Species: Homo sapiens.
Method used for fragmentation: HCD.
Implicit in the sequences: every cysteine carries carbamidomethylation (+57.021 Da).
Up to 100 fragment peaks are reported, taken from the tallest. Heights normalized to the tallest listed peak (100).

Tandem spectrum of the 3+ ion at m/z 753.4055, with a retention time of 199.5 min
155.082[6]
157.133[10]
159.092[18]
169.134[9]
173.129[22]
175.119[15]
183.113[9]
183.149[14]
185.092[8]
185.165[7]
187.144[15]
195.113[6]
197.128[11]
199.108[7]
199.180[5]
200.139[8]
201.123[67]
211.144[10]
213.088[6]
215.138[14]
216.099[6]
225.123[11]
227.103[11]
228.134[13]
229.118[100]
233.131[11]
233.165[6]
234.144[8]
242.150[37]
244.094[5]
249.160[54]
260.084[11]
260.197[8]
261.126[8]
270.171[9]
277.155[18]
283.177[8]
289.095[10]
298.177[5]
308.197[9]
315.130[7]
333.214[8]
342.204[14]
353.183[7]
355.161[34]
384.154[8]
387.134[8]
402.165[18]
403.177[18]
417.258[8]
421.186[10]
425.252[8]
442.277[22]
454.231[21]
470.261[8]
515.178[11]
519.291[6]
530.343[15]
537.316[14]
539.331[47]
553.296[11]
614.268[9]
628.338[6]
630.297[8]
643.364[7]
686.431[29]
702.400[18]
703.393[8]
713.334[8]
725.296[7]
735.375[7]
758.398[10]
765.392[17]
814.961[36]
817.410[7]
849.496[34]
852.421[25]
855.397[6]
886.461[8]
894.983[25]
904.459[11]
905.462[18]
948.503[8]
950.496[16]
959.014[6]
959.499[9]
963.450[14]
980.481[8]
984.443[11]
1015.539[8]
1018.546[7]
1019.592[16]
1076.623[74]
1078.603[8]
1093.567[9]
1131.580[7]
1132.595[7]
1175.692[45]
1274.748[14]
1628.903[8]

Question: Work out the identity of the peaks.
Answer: b2 at 229.12, y10 at 1076.62, a2 at 201.12, y11 at 1175.69, y15^2 at 814.96, PEQ internal at 355.16, y7 at 849.50, y6 at 686.43, y16^2 at 894.98, PEQV internal at 454.23, y17-NH3^2 at 950.50, y9 at 1019.59, y4 at 530.34, b3 at 342.20, y12 at 1274.75, GGI internal at 228.13, b8 at 984.44, PEQVV internal at 553.30, y7^2 at 425.25, y16-NH3^2 at 886.46, b4 at 470.26, y18^2 at 1015.54, b5 at 630.30, y15 at 1628.90, y3 at 417.26, CPE internal at 387.13, y17^2 at 959.01

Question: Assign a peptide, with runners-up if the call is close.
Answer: VEIQCPEQVVGGIYGVLNRK (99%)

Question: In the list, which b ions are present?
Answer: b2, b3, b4, b5 and b8.

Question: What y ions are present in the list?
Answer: y3, y4, y6, y7, y9, y10, y11, y12, y15, y16, y17 and y18.